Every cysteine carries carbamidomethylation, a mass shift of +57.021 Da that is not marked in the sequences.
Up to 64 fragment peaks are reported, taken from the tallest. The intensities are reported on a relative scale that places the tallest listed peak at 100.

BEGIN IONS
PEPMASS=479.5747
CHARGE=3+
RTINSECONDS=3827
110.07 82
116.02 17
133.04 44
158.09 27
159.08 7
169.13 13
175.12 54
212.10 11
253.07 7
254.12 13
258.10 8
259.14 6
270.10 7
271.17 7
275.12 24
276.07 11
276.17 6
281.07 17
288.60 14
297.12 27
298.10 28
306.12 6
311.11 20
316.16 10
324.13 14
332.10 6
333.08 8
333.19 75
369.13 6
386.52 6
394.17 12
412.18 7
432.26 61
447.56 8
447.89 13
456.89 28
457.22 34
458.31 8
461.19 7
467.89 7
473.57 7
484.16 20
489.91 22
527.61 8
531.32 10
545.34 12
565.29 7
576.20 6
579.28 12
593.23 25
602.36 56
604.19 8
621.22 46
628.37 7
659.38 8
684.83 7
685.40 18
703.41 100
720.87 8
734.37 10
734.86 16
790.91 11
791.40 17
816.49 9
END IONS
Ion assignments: 175.12 is y1 | 458.31 is y4 | 545.34 is y5 | 602.36 is y6 | 703.41 is y7 | 816.49 is y8 | 298.10 is b2 | 369.13 is b3 | 484.16 is b4 | 621.22 is b5 | 311.11 is b5++ | 158.09 is y1-NH3 | 271.17 is y2-NH3 | 685.40 is y7-H2O | 133.04 is a1 | 270.10 is a2 | 593.23 is a5 | 473.57 is precursor-H2O+++ | 159.08 is internal TG | 324.13 is internal HAD | 461.19 is internal HADH | 110.07 is H immonium
Hits:
- CHADHITGSGLLR (firm)
Mods: only the fixed ones | Mass error: +2.3 ppm | Explained intensity: 50% | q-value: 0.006 | From protein: Persulfide dioxygenase ETHE1, mitochondrial (ETHE1, O95571) | Taxon: Homo sapiens | Measured neutral mass: 1435.702 Da | Peptide ends: one end was not made by the enzyme | Order not shown by the fragments: C1-H2, G10-L12

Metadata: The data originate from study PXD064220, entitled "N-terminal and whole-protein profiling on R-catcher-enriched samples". Species sampled: Homo sapiens. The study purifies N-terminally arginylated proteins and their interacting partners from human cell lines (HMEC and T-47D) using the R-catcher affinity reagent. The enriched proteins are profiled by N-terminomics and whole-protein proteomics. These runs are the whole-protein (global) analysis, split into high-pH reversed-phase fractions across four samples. Experimental condition: material: cell line lysate, R-catcher-enriched proteins; treatment: R-catcher pull-down (N-terminal arginylation binder); extract: whole-protein tryptic digest, high-pH RPLC fractionated; fraction: high-pH fraction 02. Peptides were produced with trypsin as the protease. The instrument in this experiment was Q Exactive; ions were fragmented by HCD.